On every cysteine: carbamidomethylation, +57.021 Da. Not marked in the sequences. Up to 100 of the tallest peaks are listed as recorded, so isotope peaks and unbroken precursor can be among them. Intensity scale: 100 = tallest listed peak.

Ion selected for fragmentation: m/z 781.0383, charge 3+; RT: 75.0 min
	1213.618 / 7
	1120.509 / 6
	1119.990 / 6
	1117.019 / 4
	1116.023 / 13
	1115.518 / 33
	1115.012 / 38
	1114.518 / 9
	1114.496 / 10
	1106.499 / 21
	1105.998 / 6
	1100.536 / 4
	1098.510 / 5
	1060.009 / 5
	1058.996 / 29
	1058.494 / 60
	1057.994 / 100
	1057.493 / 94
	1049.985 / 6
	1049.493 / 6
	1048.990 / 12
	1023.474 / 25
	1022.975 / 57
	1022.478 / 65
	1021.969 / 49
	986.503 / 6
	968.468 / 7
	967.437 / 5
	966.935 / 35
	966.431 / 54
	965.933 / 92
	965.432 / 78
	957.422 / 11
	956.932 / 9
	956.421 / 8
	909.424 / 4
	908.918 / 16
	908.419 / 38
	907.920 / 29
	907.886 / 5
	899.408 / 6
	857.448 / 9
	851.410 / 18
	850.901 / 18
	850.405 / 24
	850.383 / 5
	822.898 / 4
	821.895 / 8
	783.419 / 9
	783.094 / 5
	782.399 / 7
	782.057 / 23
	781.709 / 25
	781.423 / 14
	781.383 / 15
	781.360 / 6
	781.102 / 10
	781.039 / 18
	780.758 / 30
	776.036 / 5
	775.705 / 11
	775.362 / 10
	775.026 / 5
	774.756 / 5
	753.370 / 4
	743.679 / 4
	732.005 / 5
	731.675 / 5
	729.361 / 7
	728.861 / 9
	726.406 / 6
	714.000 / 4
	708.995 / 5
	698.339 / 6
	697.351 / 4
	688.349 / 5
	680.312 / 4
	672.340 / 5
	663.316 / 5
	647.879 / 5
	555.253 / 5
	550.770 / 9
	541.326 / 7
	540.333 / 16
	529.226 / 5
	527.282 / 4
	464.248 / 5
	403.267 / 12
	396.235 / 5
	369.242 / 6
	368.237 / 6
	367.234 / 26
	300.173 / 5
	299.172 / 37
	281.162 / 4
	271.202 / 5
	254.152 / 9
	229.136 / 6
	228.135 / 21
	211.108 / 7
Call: LNALDDGWNELDQMWHQKK
Probability correct: 0.99
Calculated mass: 2340.0957 Da | Precursor mass error: -1.1 ppm | Precursor neutral mass: 2340.093 Da | Residues the ladder does not order: N9-E10, D12-Q13, W15-H16, Q17-K19
Marked peaks:
- b2-NH3, 211.11
- b2, 228.14
- b2 13C, 229.14
- b3-H2O, 281.16
- b3, 299.17
- b3 13C, 300.17
- y3, 403.27
- b5, 527.28
- y8(2+), 550.77
- y10-NH3(2+), 663.32
- y5, 726.41
- y11(2+), 728.86
- y11(2+) 13C, 729.36
- prec-NH3(3+), 775.36
- prec(3+), 781.04
- y12(2+), 821.90
- y13(2+), 850.41
- y13(2+) 13C, 850.90
- y13(2+) 13C2, 851.41
- y6, 857.45
- y14-NH3(2+), 899.41
- y14(2+), 907.92
- y14(2+) 13C, 908.42
- y14(2+) 13C2, 908.92
- y14(2+) 13C3, 909.42
- y15-H2O(2+), 956.42
- y15(2+), 965.43
- y15(2+) 13C, 965.93
- y15(2+) 13C2, 966.43
- y15(2+) 13C3, 966.94
- y16(2+), 1021.97
- y16(2+) 13C, 1022.48
- y16(2+) 13C2, 1022.98
- y16(2+) 13C3, 1023.47
- y17-NH3(2+), 1048.99
- y17-NH3(2+) 13C, 1049.49
- y17(2+), 1057.49
- y17(2+) 13C, 1057.99
- y17(2+) 13C2, 1058.49
- y17(2+) 13C3, 1059.00
- y8, 1100.54
- y18-NH3(2+), 1106.00
- y18(2+), 1114.52
- y9, 1213.62

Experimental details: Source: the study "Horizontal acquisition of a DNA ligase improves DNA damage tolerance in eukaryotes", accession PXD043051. Source species: Adineta vaga. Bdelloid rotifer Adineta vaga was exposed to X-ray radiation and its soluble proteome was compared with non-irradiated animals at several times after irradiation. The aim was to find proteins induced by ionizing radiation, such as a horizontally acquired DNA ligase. Experimental condition: material: whole animal soluble protein extract. The protease used was trypsin. Analysis was carried out on timsTOF Pro.